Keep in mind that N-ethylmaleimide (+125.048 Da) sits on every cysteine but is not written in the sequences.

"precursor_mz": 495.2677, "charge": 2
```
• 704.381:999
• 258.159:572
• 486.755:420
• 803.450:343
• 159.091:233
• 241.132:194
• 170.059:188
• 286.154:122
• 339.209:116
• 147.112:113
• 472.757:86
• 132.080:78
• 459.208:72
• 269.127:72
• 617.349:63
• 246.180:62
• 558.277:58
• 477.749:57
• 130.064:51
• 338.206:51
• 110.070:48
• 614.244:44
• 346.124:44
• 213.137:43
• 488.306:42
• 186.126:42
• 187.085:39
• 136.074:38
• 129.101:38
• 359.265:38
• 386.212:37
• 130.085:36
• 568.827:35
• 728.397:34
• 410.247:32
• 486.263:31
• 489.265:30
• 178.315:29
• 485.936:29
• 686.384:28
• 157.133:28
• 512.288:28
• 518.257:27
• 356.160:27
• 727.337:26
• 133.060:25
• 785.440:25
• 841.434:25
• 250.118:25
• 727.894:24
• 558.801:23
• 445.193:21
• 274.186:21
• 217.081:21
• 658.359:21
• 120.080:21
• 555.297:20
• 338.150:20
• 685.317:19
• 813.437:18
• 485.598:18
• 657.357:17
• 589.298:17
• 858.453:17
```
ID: WVSEELVK
Probability: 99%
Close rivals: -
Elemental formula: C46H72N10O14 | Theoretical neutral mass: 988.5229 Da | Bond coverage: 7 of 7
Fragment assignments:
  147.112 y_1+ +K
  246.180 y_2+ +V
  359.265 y_3+ +L
  488.306 y_4+ +E
  617.349 y_5+ +E
  704.381 y_6+ +S
  803.450 y_7+ +V
  286.154 b_2+ +WV
  129.101 y_1-H2O+
  130.085 y_1-NH3+
  785.440 y_7-H2O+
  258.159 a_2+
  486.263 precursor-H2O++
  486.755 precursor-NH3++
  217.081 internal SE
  346.124 internal SEE
  445.193 internal VSEE
  459.208 internal SEEL
  159.091 immonium W

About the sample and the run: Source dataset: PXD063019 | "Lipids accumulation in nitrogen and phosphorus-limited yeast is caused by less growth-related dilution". Organisms in this study: Yarrowia lipolytica and Rhodotorula toruloides. enzyme=trypsin. Fragmentation by HCD.